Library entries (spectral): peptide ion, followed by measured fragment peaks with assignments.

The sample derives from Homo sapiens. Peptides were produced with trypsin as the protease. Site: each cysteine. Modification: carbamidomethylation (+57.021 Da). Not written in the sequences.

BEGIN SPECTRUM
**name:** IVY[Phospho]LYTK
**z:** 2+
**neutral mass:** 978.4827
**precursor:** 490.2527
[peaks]
233.097 [2] | 244.064 [2] | 248.162 [4] [y2] | 251.106 [8] | 256.128 [3] | 295.174 [3] | 295.669 [3] | 315.114 [2] [internal-VY[Phospho]-28] | 329.128 [5] | 343.106 [3] [internal-VY[Phospho]] |
343.113 [3] | 351.759 [2] | 358.124 [2] | 378.207 [2] [internal-LYT] | 384.134 [2] | 388.740 [2] | 390.730 [2] | 394.223 [2] | 411.227 [12] [y3] | 411.246 [3] |
414.216 [4] | 424.197 [2] | 431.243 [2] | 451.268 [9] | 451.350 [1] | 456.188 [20] [b3] | 456.202 [6] | 473.235 [2] | 482.238 [3] | 488.302 [1] |
501.239 [1] | 520.184 [2] [internal-Y[Phospho]LY] | 524.311 [6] [y4] | 524.337 [3] | 524.351 [2] | 539.232 [1] | 539.255 [2] | 541.278 [3] [a4] | 569.265 [2] | 569.279 [8] [b4] |
571.307 [2] | 588.328 [19] | 591.260 [6] | 603.217 [3] | 619.255 [10] [internal-VY[Phospho]LY] | 621.232 [3] [internal-Y[Phospho]LYT] | 647.255 [2] | 672.349 [1] | 684.388 [2] | 693.310 [2] |
701.414 [17] | 702.297 [5] | 732.330 [2] [b5] | 749.329 [11] [y5-18] | 750.373 [2] | 767.338 [100] [y5] | 769.367 [2] | 822.384 [2] | 830.391 [1] | 848.387 [3] [y6-18] |
866.407 [78] [y6] | 866.447 [3] | 866.471 [2] | 869.216 [2]
END SPECTRUM
Confidence: 0.99